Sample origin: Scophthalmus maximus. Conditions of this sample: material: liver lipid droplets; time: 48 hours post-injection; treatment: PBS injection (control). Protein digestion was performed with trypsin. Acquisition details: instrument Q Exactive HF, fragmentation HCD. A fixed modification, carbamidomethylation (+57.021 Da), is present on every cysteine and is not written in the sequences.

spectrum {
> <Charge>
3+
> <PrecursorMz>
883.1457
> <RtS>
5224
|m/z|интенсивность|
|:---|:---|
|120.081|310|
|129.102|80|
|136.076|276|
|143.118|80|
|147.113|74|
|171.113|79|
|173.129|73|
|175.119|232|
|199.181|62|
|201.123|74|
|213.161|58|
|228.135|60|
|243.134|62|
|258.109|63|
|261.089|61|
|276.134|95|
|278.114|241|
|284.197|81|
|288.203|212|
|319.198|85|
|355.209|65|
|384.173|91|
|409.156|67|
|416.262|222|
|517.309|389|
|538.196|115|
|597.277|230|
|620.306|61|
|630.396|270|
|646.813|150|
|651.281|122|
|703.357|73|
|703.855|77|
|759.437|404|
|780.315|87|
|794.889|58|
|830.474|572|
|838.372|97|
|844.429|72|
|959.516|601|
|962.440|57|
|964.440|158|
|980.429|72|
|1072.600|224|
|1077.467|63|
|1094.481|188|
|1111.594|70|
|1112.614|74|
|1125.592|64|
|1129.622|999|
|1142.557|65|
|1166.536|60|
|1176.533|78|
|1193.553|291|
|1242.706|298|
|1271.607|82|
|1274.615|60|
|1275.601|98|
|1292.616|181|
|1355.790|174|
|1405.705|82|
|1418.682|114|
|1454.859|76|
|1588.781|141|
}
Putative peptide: YNMEIESLNVVLLGLEAELTQLR
Estimated probability: 0.90
Could also be: nothing close
Mods: none
Mass error: +8.1 ppm
Stretches of unproven order: Y1-N2, E6-N9
What each peak is: 136.076 -> Imm-Y, 143.118 -> LG-CO internal, 171.113 -> LG internal, 173.129 -> SL-CO internal, 175.119 -> y1, 201.123 -> SL internal, 213.161 -> VL internal, 228.135 -> LN internal, 243.134 -> EI internal, 261.089 -> b2-NH3, 278.114 -> b2, 284.197 -> LLG internal, 288.203 -> y2, 409.156 -> b3, 416.262 -> y3, 517.309 -> y4, 538.196 -> b4, 630.396 -> y5, 651.281 -> b5, 759.437 -> y6, 830.474 -> y7, 959.516 -> y8, 1072.600 -> y9, 1094.481 -> b9, 1129.622 -> y10, 1176.533 -> b10-NH3, 1193.553 -> b10, 1242.706 -> y11, 1274.615 -> b11-H2O, 1275.601 -> b11-NH3, 1292.616 -> b11, 1355.790 -> y12, 1405.705 -> b12, 1454.859 -> y13
Likely also present: FQSSAVM[Oxidation]ALQEASEAYLVGLFEDTNLCAIHAK (4+, m/z 883.18): 147.113 -> y1, 276.134 -> b2, 355.209 -> y3, 620.306 -> b6, 838.372 -> b8, 1142.557 -> y10, 1271.607 -> y11, 1418.682 -> y12, 1588.781 -> y14